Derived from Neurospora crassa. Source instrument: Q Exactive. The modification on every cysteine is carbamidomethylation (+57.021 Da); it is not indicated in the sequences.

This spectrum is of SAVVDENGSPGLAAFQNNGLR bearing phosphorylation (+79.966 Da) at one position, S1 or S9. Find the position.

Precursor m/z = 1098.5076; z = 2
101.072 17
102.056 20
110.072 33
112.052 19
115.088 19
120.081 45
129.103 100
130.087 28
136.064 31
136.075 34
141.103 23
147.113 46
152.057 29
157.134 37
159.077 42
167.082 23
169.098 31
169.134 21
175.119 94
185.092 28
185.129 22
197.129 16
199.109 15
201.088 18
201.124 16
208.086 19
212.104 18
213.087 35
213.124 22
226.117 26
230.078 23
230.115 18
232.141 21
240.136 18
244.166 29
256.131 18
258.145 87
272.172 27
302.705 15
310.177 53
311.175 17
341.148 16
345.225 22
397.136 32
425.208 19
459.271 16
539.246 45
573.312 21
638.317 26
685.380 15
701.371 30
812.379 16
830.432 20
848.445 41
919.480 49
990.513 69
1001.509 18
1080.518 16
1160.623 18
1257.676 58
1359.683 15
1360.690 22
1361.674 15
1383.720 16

The position is S9, as in SAVVDENGS[+79.9663]PGLAAFQNNGLR. On the basis of b2 at 159.077 and b3 at 258.145, the site that fits is S9, not S1.

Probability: 99%
Assigned peaks: y1 175.119 | y3 345.225 | y4 459.271 | y5 573.312 | y6 701.371 | y7 848.445 | y8 919.480 | y9 990.513 | y11 1160.623 | y12 1257.676 | b2 159.077 | b3 258.145 | y14-H3PO4 1383.720 | b3-H2O 240.136 | imm. Q 101.072 | imm. E 102.056 | imm. F 120.081